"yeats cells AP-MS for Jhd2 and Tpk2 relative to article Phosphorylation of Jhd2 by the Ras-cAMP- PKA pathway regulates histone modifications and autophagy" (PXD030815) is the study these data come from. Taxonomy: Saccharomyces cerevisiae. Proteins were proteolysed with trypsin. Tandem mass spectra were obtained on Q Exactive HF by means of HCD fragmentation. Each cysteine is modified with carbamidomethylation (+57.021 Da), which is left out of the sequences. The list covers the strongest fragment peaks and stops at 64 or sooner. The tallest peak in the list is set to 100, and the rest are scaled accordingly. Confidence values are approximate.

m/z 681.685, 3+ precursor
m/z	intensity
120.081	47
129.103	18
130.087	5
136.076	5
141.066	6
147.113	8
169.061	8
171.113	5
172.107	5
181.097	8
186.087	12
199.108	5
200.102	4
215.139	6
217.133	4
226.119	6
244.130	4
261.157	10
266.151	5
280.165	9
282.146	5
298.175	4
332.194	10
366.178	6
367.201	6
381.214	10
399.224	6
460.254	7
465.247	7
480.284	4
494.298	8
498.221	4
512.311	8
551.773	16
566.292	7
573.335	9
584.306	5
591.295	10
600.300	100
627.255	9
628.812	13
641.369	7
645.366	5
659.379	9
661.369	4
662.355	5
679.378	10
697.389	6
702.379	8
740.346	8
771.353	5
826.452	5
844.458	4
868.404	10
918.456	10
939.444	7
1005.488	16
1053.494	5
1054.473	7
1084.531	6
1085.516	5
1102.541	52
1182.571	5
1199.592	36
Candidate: QPALSSIFPMCSSTYLLK (0.90)
Molecular formula: C92H147N21O27S2
Bond coverage: 6 of 17
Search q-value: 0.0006
Source protein: Putative uncharacterized protein YBR226C (YBR226C, P38322)
Peak annotations: 120.081 -> imm F, 129.103 -> y1-18, 130.087 -> y1-17, 136.076 -> imm Y, 147.113 -> y1, 226.119 -> b2, 551.773 -> y9^2, 566.292 -> b6-18, 584.306 -> b6, 591.295 -> y10-18^2, 600.300 -> y10^2, 679.378 -> b7-18, 697.389 -> b7, 826.452 -> b8-18, 844.458 -> b8, 1084.531 -> y9-18, 1085.516 -> y9-17, 1102.541 -> y9, 1182.571 -> y10-17, 1199.592 -> y10